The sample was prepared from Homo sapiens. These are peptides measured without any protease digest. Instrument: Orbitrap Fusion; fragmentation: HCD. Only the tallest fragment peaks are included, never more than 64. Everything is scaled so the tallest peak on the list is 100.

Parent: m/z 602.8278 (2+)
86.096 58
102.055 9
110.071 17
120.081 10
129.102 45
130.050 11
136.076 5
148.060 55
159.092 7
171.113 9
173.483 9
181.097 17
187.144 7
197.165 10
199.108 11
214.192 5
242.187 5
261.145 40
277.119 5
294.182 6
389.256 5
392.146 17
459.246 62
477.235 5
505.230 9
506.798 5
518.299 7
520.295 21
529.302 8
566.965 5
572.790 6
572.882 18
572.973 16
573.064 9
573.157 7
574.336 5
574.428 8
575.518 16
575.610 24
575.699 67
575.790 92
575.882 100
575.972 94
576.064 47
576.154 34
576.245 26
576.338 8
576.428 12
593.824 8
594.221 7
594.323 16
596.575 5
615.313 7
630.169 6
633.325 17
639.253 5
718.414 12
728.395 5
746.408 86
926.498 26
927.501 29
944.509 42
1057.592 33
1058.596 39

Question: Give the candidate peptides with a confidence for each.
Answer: KIFEDIPTLE (99%)

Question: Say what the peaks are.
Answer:
746.408,b6
459.246,y4
86.096,imm. L/I
148.060,y1
944.509,b8
261.145,y2
1058.596,b9 13C
1057.592,b9
927.501,b8-H2O 13C
926.498,b8-H2O
520.295,b9-H2O 2+
633.325,b5
392.146,int. FED
718.414,a6
130.050,y1-H2O
120.081,imm. F
102.055,imm. E
505.230,int. IFED
593.824,precursor-H2O 2+
529.302,b9 2+
518.299,b4
615.313,b5-H2O
389.256,b3
242.187,b2
728.395,b6-H2O
214.192,a2

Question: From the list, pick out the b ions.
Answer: b2, b3, b4, b5, b6, b8 and b9.